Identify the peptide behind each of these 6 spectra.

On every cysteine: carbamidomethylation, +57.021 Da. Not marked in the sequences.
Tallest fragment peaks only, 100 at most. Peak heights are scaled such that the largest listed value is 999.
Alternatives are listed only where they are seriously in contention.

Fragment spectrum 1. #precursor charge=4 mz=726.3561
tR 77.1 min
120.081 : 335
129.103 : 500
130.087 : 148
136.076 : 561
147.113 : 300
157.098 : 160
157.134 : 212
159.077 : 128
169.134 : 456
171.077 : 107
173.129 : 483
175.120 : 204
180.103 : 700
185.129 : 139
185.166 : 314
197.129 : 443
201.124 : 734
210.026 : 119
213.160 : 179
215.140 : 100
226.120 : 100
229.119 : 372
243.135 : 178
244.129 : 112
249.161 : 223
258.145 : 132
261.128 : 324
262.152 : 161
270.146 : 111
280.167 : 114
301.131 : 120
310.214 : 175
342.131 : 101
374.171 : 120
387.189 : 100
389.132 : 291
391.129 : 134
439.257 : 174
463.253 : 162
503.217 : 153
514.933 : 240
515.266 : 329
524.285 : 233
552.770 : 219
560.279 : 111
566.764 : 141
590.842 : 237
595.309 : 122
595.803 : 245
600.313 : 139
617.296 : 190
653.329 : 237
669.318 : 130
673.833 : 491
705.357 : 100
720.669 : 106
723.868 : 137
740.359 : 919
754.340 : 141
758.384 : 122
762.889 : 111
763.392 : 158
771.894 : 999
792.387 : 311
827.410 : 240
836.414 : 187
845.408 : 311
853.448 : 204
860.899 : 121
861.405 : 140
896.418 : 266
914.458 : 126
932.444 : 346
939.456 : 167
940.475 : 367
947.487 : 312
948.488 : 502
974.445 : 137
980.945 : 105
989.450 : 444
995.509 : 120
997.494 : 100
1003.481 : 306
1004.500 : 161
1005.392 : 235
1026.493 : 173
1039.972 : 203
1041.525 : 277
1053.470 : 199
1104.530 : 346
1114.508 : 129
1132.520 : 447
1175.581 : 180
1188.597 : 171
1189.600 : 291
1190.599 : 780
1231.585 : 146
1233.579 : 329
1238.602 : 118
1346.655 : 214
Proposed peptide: VEDKPFEETGVEPVLETASSSAHSTQK
Probability correct: 99%
Lower-ranked matches: nothing close
Chemical formula: C124H196N32O48 | Taxon: Homo sapiens
Matched peaks:
  120.081 F immonium
  129.103 y_1-18
  130.087 y_1-17
  147.113 y_1
  157.098 int. GV
  159.077 int. TG
  169.134 int. PV-28
  180.103 y_3-17(2+)
  185.166 int. VL-28
  197.129 int. PV
  201.124 a_2
  213.160 int. VL
  215.140 int. LE-28
  229.119 b_2
  243.135 int. LE
  244.129 int. DK
  258.145 y_2-17
  310.214 int. PVL
  374.171 int. PFE
  387.189 int. ETGV
  439.257 int. EPVL
  463.253 y_4
  503.217 int. PFEE
  514.933 y_15(3+)
  515.266 y_15(3+)+i
  552.770 y_11(2+)
  566.764 b_10(2+)
  600.313 y_5
  617.296 y_12(2+)
  673.833 y_13(2+)
  758.384 y_7
  762.889 y_15-18(2+)
  763.392 y_15-18(2+)+i
  771.894 y_15(2+)
  836.414 y_16(2+)
  845.408 b_7
  914.458 y_18(2+)
  932.444 y_9
  974.445 b_8
  1003.481 y_10
  1104.530 y_11
  1114.508 b_10-18
  1132.520 b_10
  1231.585 b_11
  1233.579 y_12
  1346.655 y_13

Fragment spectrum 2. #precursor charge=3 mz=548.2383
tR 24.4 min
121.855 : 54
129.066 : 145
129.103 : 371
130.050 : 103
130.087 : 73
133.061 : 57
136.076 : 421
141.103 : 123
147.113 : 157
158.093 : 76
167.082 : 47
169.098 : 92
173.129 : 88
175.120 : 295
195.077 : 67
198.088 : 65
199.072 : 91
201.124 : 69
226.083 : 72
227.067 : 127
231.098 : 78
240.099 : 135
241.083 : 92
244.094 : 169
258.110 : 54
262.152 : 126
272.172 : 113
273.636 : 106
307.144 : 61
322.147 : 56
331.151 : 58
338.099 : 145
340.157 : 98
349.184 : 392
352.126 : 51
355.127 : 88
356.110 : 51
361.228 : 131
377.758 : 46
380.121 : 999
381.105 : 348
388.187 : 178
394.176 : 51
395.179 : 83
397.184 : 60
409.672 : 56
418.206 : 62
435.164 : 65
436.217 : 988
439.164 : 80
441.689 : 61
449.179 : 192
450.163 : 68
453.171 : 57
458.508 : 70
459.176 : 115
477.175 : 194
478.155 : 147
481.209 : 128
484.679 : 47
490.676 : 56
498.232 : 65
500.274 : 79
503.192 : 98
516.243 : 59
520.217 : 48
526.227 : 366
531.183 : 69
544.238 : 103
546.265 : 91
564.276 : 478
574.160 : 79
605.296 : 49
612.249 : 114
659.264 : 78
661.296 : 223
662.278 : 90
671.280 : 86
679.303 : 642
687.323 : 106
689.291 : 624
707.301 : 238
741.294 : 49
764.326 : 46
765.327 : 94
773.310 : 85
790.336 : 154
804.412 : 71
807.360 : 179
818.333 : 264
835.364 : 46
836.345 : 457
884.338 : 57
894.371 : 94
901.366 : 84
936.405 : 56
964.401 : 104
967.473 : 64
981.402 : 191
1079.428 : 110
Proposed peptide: EEREYEQDQSSSR
Probability correct: 99%
Lower-ranked matches: nothing close
Chemical formula: C64H99N21O30 | Taxon: Homo sapiens
Matched peaks:
  136.076 Y immonium
  158.093 y_1-17
  175.120 y_1
  231.098 a_2
  240.099 int. EQ-18
  241.083 b_2-18
  244.094 int. QD
  258.110 int. EQ
  262.152 y_2
  273.636 y_5-18(2+)
  331.151 y_6-18(2+)
  340.157 y_6(2+)
  349.184 y_3
  395.179 y_7-18(2+)
  397.184 b_3-18
  409.672 b_6-18(2+)
  418.206 y_4-18
  436.217 y_4
  516.243 a_4
  526.227 b_4-18
  544.238 b_4
  546.265 y_5-18
  564.276 y_5
  661.296 y_6-18
  662.278 y_6-17
  679.303 y_6
  689.291 b_5-18
  707.301 b_5
  790.336 y_7-17
  807.360 y_7
  818.333 b_6-18
  836.345 b_6
  936.405 y_8
  964.401 b_7
  1079.428 b_8

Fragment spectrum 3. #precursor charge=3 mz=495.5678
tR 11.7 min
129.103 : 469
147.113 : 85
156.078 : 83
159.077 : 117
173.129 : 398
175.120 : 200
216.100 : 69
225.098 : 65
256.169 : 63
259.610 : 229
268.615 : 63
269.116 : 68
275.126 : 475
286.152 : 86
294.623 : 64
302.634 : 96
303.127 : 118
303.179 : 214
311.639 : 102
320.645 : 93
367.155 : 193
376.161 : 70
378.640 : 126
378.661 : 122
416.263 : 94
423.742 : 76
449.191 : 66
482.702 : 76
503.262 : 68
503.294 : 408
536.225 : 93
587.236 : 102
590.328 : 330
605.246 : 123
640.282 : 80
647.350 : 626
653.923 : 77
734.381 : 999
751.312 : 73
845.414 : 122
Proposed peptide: HHSSSSQSGSSIQR
Probability correct: 99%
Lower-ranked matches: nothing close
Chemical formula: C57H93N23O24 | Taxon: Homo sapiens
Matched peaks:
  175.120 y_1
  216.100 int. SQ
  225.098 b_4(2+)
  259.610 b_5-18(2+)
  268.615 b_5(2+)
  275.126 b_2
  286.152 y_2-17
  303.127 b_6-18(2+)
  303.179 y_2
  367.155 b_7-18(2+)
  376.161 b_7(2+)
  416.263 y_3
  449.191 b_4
  482.702 b_10-18(2+)
  503.294 y_4
  536.225 b_5
  590.328 y_5
  605.246 b_6-18
  647.350 y_6
  734.381 y_7
  751.312 b_7
  845.414 y_8-17

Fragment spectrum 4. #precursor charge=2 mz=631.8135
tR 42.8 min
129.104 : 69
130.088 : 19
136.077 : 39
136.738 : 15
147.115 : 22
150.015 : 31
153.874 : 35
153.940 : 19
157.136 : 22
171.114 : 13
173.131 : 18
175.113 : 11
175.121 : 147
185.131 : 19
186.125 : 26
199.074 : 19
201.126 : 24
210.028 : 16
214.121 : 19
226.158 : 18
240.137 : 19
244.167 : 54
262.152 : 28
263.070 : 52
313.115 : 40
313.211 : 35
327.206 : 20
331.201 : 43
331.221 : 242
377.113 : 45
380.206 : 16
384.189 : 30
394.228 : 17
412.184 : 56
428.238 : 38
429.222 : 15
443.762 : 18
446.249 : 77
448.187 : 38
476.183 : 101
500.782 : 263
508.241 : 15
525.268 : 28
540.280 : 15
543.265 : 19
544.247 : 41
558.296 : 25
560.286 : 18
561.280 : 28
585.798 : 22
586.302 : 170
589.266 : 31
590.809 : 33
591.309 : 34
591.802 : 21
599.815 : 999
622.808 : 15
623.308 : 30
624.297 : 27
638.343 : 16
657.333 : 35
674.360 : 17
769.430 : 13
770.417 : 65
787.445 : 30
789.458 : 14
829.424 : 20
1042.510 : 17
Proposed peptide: M(+15.99)DNVLIDDRR
Probability correct: 99%
Lower-ranked matches: nothing close
Chemical formula: C50H87N17O19S | Taxon: Homo sapiens
Matched peaks:
  175.121 y_1
  199.074 b_2-64
  263.070 b_2
  313.115 b_3-64
  313.211 y_2-18
  327.206 int. NVL
  331.221 y_2
  377.113 b_3
  394.228 y_6(2+)
  412.184 b_4-64
  428.238 y_3-18
  429.222 y_3-17
  443.762 y_7(2+)
  446.249 y_3
  448.187 a_4
  476.183 b_4
  500.782 y_8(2+)
  525.268 b_5-64
  543.265 y_4-18
  544.247 y_4-17
  558.296 y_9(2+)
  561.280 y_4
  589.266 b_5
  599.815 prec-64(2+)
  622.808 prec-18(2+)
  623.308 prec-17(2+)
  657.333 y_5-17
  674.360 y_5
  769.430 y_6-18
  770.417 y_6-17
  787.445 y_6

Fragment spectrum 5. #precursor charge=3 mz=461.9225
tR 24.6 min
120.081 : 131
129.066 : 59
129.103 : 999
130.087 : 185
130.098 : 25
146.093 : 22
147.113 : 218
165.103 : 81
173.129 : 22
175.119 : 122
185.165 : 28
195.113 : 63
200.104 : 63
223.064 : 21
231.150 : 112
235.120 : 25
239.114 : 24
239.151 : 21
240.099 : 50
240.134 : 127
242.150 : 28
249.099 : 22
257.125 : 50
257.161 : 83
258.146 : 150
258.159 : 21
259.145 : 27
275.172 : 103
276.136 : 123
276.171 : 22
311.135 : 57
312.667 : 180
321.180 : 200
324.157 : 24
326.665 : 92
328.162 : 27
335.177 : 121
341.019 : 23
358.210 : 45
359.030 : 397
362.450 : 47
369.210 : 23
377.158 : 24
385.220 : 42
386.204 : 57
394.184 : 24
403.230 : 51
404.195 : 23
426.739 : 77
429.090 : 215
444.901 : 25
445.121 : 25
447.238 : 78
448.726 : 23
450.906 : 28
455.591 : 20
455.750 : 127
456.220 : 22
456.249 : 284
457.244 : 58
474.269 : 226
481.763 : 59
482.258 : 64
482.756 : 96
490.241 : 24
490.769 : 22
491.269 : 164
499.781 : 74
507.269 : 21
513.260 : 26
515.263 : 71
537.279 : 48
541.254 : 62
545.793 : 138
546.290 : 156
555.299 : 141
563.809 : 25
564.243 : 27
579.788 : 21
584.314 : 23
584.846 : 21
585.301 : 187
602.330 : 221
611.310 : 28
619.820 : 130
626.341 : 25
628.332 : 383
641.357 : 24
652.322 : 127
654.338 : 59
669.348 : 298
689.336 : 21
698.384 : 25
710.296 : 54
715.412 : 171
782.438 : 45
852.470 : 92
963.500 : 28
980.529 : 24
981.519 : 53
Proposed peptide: KFQQHIQAQQK
Probability correct: 99%
Lower-ranked matches: nothing close
Chemical formula: C61H98N20O17 | Taxon: Homo sapiens
Matched peaks:
  120.081 F immonium
  129.103 y_1-18
  130.087 y_1-17
  147.113 y_1
  200.104 int. QA
  242.150 int. IQ
  257.125 int. QQ
  257.161 y_2-18
  258.146 y_2-17
  258.159 b_2-18
  259.145 b_2-17
  275.172 y_2
  276.136 int. FQ
  276.171 b_2
  326.665 b_5-17(2+)
  328.162 int. QAQ
  335.177 b_5(2+)
  358.210 y_6(2+)
  385.220 y_3-18
  386.204 y_3-17
  394.184 int. QQH
  403.230 y_3
  404.195 int. FQQ
  426.739 y_7(2+)
  447.238 b_7-17(2+)
  455.750 b_7(2+)
  456.220 int. QAQQ
  456.249 prec-17(3+)
  457.244 y_4-17
  474.269 y_4
  482.258 b_8-18(2+)
  482.756 b_8-17(2+)
  490.769 y_8(2+)
  491.269 b_8(2+)
  507.269 int. QQHI
  515.263 b_4-17
  541.254 int. FQQH
  546.290 b_9-18(2+)
  555.299 b_9(2+)
  585.301 y_5-17
  602.330 y_5
  619.820 y_10-17(2+)
  628.332 y_10(2+)
  641.357 a_5
  652.322 b_5-17
  669.348 b_5
  698.384 y_6-17
  715.412 y_6
  782.438 b_6
  852.470 y_7
  980.529 y_8

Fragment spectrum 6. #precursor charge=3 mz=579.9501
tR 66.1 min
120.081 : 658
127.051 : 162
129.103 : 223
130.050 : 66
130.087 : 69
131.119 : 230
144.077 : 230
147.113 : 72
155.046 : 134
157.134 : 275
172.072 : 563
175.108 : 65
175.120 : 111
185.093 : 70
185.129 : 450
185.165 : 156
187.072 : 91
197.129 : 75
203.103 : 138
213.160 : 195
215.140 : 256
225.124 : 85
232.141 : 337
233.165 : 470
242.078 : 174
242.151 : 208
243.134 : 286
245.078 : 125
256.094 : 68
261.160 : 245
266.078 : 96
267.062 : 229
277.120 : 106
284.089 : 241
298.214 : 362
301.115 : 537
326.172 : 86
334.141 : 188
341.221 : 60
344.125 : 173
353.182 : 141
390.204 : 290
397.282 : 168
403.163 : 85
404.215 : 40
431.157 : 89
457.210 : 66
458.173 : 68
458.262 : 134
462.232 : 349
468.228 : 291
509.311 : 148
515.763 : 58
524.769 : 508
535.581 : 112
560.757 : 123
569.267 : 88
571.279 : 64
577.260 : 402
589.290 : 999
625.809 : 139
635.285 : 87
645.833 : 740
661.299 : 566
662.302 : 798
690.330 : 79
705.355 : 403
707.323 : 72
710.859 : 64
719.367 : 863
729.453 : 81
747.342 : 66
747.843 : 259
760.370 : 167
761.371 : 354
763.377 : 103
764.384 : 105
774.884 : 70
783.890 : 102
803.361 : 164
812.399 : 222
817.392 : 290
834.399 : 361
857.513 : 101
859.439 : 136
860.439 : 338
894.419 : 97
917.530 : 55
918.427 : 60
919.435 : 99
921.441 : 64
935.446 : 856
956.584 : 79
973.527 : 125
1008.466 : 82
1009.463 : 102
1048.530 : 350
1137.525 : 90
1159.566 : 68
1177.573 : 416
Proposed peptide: LSCSLEDLRSESVDK
Probability correct: 85%
Lower-ranked matches: nothing close
Chemical formula: C70H120N20O29S | Taxon: Homo sapiens
Matched peaks:
  129.103 y_1-18
  130.087 y_1-17
  147.113 y_1
  515.763 y_9-18(2+)
  524.769 y_9(2+)
  589.290 y_10(2+)
  645.833 y_11(2+)
  918.427 b_8
  1048.530 y_9
  1159.566 y_10-18
  1177.573 y_10

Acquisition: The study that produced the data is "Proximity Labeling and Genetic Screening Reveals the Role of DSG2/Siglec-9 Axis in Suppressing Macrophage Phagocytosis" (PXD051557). This one is from Homo sapiens. The sample: strain: A375 melanoma cell line; material: cells; extract: streptavidin enrichment of biotinylated proteins. Peptides were generated by digestion with trypsin. Tandem mass spectra were obtained on Q Exactive by means of HCD fragmentation.